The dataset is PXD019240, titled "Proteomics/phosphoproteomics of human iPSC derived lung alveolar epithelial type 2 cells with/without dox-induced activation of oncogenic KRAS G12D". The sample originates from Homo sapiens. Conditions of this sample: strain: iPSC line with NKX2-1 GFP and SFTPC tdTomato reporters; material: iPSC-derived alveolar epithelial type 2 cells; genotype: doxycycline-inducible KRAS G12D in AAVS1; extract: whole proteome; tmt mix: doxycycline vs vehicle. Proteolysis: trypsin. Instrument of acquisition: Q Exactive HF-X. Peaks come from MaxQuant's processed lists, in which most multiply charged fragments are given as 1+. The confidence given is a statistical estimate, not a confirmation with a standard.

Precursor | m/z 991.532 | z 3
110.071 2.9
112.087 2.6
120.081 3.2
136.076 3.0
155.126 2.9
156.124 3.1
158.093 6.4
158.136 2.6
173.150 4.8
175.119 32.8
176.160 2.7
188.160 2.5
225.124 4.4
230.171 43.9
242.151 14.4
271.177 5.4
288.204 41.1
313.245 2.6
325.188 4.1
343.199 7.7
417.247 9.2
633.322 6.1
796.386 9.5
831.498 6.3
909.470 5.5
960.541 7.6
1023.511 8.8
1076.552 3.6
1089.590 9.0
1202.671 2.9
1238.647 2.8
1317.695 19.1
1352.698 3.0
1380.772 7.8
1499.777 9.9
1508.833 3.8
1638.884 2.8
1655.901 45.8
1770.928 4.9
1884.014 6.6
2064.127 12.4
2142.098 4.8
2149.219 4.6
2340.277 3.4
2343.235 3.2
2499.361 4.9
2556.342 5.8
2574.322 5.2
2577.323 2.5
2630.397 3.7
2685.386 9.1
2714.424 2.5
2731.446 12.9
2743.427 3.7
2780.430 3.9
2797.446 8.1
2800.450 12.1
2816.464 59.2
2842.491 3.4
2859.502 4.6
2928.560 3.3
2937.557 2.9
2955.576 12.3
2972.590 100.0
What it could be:
  LQTMK[TMT6plex]EELDFQK[TMT6plex]NIYSEELR [99%]
Chemical formula: C126[13C]8H216N30[15N]2O41S; Calculated mass: 2971.5731 Da; Share of listed intensity explained: 75%; Cleavages seen: 18 of 19; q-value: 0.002; From protein: Prelamin-A/C (LMNA, P02545); Taxon: Homo sapiens
Ions assigned:
- y1, 175.119
- y2, 288.204
- y3, 417.247
- y5, 633.322
- y6, 796.386
- y7, 909.470
- y8, 1023.511
- y9, 1380.772
- y10, 1508.833
- y11, 1655.901
- y12, 1770.928
- y13, 1884.014
- y15, 2142.098
- y16, 2499.361
- y17, 2630.397
- y18, 2731.446
- y19, 2859.502
- b2, 242.151
- b3, 343.199
- b5, 831.498
- b6, 960.541
- b7, 1089.590
- b8, 1202.671
- b9, 1317.695
- b13, 2064.127
- b15, 2340.277
- b17, 2556.342
- b18, 2685.386
- y1-NH3, 158.093
- y2-NH3, 271.177
- y11-NH3, 1638.884
- y18-NH3, 2714.424
- y19-NH3, 2842.491
- b2-NH3, 225.124
- b3-H2O, 325.188
- parent, 2972.590
- imm R-NH3, 112.087
- imm F, 120.081
- imm Y, 136.076
- intact tag, 230.171